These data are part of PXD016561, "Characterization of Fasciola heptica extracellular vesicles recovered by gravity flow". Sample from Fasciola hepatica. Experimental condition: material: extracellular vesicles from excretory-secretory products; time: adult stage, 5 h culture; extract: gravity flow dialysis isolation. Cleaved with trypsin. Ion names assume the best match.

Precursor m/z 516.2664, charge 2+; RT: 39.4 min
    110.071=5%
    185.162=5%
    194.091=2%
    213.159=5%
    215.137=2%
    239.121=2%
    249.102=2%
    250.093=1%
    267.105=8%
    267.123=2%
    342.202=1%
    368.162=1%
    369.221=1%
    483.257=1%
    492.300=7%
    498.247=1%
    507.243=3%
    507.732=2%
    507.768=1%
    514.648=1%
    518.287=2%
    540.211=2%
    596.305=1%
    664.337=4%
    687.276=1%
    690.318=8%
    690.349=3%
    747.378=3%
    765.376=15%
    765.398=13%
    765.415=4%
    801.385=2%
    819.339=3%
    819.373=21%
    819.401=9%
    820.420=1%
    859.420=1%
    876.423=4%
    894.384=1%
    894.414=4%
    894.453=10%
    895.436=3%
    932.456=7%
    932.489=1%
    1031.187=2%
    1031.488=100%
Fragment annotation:
| m/z | ion |
|---|---|
| 518.287 | y4 |
| 819.373 | y7 |
| 932.456 | y8 |
| 213.159 | b2 |
| 342.202 | b3 |
| 185.162 | a2 |
Assignment: VLEGDEELK 99%
Mods: none; Theoretical neutral mass: 1030.5183 Da; Precursor mass error: -0.0 ppm; From protein: Hemoglobinase (D915_002224, A0A4E0RW83); Protein positions: 114-122; Taxon: Fasciola hepatica; Neutral mass: 1030.518 Da